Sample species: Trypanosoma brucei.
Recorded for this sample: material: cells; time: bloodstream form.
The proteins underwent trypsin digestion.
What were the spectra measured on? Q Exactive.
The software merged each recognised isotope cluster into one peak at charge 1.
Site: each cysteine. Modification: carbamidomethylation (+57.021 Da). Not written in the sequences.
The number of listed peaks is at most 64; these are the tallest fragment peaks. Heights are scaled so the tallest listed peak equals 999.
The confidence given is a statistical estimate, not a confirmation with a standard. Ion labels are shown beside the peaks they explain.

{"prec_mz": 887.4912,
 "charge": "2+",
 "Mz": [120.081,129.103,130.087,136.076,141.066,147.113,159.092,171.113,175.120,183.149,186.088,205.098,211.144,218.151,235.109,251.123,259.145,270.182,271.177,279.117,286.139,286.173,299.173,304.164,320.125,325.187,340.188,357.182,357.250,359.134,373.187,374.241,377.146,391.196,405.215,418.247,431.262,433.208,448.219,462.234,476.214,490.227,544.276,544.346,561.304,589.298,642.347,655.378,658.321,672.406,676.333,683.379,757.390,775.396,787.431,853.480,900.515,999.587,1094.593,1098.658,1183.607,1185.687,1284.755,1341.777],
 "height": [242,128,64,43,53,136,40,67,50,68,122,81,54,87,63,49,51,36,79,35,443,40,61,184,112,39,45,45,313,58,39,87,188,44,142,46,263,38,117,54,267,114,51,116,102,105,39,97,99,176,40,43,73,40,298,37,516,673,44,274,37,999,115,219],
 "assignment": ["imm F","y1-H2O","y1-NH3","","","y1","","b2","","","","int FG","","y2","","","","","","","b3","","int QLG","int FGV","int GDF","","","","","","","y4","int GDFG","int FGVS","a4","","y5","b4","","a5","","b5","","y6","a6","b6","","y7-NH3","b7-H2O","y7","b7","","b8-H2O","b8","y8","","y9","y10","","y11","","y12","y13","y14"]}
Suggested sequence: IGDFGVSVVLDQLGGVAK
Confidence: 0.99
Mods: none | Chemical formula: C80H132N20O25 | Mass error: +0.3 ppm | Explained intensity: 76% | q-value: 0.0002 | Organism: Trypanosoma brucei | Observed mass: 1772.968 Da | Order not shown by the fragments: I1-G2, G15-V16